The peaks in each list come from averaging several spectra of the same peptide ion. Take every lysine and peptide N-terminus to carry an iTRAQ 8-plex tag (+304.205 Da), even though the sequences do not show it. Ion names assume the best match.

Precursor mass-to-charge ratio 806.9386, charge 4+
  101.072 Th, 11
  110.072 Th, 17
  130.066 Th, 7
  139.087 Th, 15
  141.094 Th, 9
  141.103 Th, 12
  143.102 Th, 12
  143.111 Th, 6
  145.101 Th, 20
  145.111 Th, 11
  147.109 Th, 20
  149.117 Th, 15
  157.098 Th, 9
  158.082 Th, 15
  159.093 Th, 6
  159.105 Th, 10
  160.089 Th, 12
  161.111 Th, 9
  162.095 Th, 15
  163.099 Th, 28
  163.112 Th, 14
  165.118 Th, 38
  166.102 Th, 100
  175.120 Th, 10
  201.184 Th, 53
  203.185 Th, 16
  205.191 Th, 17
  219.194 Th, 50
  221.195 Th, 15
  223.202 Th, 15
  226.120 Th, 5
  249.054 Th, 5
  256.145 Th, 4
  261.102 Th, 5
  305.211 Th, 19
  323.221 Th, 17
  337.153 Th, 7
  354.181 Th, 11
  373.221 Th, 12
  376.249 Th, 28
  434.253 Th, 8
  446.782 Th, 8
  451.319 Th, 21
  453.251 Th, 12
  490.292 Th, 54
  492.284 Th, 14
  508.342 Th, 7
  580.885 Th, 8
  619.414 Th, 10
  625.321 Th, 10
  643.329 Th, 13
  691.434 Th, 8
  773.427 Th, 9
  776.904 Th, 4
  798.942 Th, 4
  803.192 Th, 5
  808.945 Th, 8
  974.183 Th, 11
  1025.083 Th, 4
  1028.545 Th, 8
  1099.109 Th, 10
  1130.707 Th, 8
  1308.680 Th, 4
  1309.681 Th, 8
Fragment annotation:
101.07: imm Q
110.07: imm H
159.09: imm W
305.21: cleaved tag
376.25: b(1)
446.78: y(5)^2
451.32: y(1)
490.29: b(2)
508.34: y(2)
773.43: b(4)
1025.08: y(13)^2
Call: ANPWQQFAETHNKGDRVEGK
Confidence: strong, 90%
PTMs: only the fixed ones; Theoretical neutral mass: 3223.7255 Da; Explained intensity: 19%; Cleavages seen: 7 of 19; Protein: Small ribosomal subunit protein bS1 (rpsA, P0AG67); Species: Escherichia coli; Residues the ladder does not order: P3-W4, Q5-F7, A8-D15, R16-E18

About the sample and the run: The sample was obtained from Escherichia coli. Fragmentation: HCD.